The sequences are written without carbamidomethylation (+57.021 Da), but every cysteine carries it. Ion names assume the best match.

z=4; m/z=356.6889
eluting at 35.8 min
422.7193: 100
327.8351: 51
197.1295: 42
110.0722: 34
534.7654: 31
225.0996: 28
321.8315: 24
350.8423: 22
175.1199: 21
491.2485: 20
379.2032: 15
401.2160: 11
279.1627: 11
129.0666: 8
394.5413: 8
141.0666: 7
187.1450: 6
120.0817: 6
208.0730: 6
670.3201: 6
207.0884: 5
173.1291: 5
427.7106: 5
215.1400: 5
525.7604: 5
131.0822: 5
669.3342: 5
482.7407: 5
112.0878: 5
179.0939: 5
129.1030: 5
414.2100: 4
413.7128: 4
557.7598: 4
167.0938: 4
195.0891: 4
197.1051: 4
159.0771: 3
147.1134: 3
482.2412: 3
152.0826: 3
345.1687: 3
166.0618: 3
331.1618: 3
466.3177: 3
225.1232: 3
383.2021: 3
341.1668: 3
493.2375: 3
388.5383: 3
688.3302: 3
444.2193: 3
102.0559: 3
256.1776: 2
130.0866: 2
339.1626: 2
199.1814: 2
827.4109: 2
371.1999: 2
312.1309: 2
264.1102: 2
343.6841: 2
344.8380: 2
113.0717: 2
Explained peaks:
a1 102.0559
H immonium 110.0722
R-NH3 immonium 112.0878
SA-CO internal 131.0822
SA-H2O internal 141.0666
SA internal 159.0771
y1 175.1199
SH-CO internal 197.1051
SH-H2O internal 207.0884
a2 215.1400
SH internal 225.0996
b2-H2O 225.1232
y4 2+ 279.1627
SHS internal 312.1309
y8 3+ 327.8351
y5 2+ 343.6841
y6 2+ 379.2032
y3-H2O 383.2021
y10 3+ 394.5413
y3 401.2160
y7-H2O 2+ 413.7128
y7-NH3 2+ 414.2100
y7 2+ 422.7193
SAER internal 444.2193
y8-H2O 2+ 482.2412
y8-NH3 2+ 482.7407
y8 2+ 491.2485
y9-H2O 2+ 525.7604
y9 2+ 534.7654
y5-NH3 669.3342
y7-NH3 827.4109
Call: ELLSHSAERPER [99%]
Molecular formula: C59H98N20O21
Error: +3.5 ppm
Bonds covered: 9 of 11
Taxon: Homo sapiens
Precursor neutral mass: 1422.726 Da

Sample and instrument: Species: Homo sapiens. Conditions of this sample: material: cell line. Cleaved with trypsin. MS2 fragmentation method: HCD.